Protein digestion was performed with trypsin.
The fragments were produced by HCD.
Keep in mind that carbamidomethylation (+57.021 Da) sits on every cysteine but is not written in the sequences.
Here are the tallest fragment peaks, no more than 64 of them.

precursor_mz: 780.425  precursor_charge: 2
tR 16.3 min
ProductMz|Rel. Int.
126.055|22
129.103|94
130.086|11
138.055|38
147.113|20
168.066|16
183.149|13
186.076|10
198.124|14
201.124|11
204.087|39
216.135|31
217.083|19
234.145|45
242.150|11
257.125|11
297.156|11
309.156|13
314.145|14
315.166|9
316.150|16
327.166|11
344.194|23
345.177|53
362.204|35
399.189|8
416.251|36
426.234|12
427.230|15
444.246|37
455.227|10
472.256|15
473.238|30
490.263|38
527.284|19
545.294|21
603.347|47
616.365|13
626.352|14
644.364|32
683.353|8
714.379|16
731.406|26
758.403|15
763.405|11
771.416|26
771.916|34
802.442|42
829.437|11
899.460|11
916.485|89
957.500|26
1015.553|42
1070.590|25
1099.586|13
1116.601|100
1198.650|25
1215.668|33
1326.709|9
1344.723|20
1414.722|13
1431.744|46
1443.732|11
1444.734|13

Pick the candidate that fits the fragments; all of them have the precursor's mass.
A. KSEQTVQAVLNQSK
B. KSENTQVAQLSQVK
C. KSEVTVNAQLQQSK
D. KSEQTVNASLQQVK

C
Count the b and y ions that match: 12 for A, 7 for B, 24 for C and 8 for D.

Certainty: firm
Fragment assignments: y1-18 (129.103), y1-17 (130.086), y1 (147.113), b2-18 (198.124), int. VT (201.124), b2 (216.135), int. SE (217.083), y2 (234.145), int. QL (242.150), int. QQ (257.125), int. TVN-18 (297.156), int. NAQ (314.145), int. TVN (315.166), int. SEV (316.150), b3-18 (327.166), y3-18 (344.194), b3 (345.177), y3 (362.204), a4 (416.251), b4-18 (426.234), int. NAQL (427.230), b4 (444.246), y4-18 (472.256), y4-17 (473.238), y4 (490.263), b5-18 (527.284), b5 (545.294), y5 (603.347), a6 (616.365), b6-18 (626.352), b6 (644.364), y6-17 (714.379), y6 (731.406), b7 (758.403), parent-18^2 (771.416), parent-17^2 (771.916), y7 (802.442), b8 (829.437), y8-17 (899.460), y8 (916.485), b9 (957.500), y9 (1015.553), b10 (1070.590), y10-17 (1099.586), y10 (1116.601), b11 (1198.650), y11 (1215.668), b12 (1326.709), y12 (1344.723), y13-17 (1414.722), y13 (1431.744)